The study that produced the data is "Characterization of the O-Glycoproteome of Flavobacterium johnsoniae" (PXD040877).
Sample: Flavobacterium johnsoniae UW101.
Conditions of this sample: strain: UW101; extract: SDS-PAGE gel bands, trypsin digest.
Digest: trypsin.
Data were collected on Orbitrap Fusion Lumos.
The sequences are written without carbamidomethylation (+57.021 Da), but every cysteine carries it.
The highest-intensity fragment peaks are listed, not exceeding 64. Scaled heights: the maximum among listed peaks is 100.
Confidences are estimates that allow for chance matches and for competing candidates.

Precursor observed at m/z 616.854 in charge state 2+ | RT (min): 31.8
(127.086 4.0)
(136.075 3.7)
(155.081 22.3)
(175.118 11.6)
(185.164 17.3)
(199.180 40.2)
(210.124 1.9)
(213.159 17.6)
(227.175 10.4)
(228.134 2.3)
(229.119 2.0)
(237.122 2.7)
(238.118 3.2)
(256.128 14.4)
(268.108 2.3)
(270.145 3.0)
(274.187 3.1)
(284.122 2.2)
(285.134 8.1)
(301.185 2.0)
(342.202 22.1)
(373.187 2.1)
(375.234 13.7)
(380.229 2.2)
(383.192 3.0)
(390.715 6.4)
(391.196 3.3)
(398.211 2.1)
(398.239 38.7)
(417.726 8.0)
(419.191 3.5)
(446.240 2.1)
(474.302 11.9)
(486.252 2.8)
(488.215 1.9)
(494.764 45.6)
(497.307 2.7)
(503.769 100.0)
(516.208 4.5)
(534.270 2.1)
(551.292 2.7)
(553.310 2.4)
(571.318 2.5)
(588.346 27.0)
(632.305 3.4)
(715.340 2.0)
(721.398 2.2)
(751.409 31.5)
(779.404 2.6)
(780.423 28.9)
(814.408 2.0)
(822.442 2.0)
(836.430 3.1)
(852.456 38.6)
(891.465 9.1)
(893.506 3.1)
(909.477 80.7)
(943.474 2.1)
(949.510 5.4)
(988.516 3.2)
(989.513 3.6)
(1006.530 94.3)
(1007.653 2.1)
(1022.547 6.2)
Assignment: LLPGTYNVTVR, secure
Modifications: none; Chemical formula: C56H93N15O16; Theoretical neutral mass: 1231.6925 Da; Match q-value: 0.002; Source protein: Secretion system C-terminal sorting domain-containing protein (Fjoh_1269, A5FKG0); Termini: one end was not made by the enzyme
Annotation:
(127.086 4.0) (internal PG-CO)
(136.075 3.7) (imm. Y)
(155.081 22.3) (internal PG)
(175.118 11.6) (y1)
(185.164 17.3) (?)
(199.180 40.2) (a2)
(210.124 1.9) (?)
(213.159 17.6) (?)
(227.175 10.4) (b2)
(228.134 2.3) (?)
(229.119 2.0) (?)
(237.122 2.7) (?)
(238.118 3.2) (internal PGT-H2O)
(256.128 14.4) (internal PGT)
(268.108 2.3) (?)
(270.145 3.0) (?)
(274.187 3.1) (y2)
(284.122 2.2) (?)
(285.134 8.1) (?)
(301.185 2.0) (?)
(342.202 22.1) (?)
(373.187 2.1) (?)
(375.234 13.7) (y3)
(380.229 2.2) (?)
(383.192 3.0) (?)
(390.715 6.4) (?)
(391.196 3.3) (?)
(398.211 2.1) (?)
(398.239 38.7) (?)
(417.726 8.0) (y7-H2O++)
(419.191 3.5) (internal PGTY)
(446.240 2.1) (y8-H2O++)
(474.302 11.9) (y4)
(486.252 2.8) (?)
(488.215 1.9) (?)
(494.764 45.6) (y9-H2O++)
(497.307 2.7) (?)
(503.769 100.0) (y9++)
(516.208 4.5) (?)
(534.270 2.1) (?)
(551.292 2.7) (?)
(553.310 2.4) (?)
(571.318 2.5) (y5-NH3)
(588.346 27.0) (y5)
(632.305 3.4) (internal PGTYNV)
(715.340 2.0) (?)
(721.398 2.2) (?)
(751.409 31.5) (y6)
(779.404 2.6) (?)
(780.423 28.9) (?)
(814.408 2.0) (?)
(822.442 2.0) (?)
(836.430 3.1) (?)
(852.456 38.6) (y7)
(891.465 9.1) (y8-H2O)
(893.506 3.1) (?)
(909.477 80.7) (y8)
(943.474 2.1) (?)
(949.510 5.4) (?)
(988.516 3.2) (y9-H2O)
(989.513 3.6) (y9-H2O isotope)
(1006.530 94.3) (y9)
(1007.653 2.1) (?)
(1022.547 6.2) (?)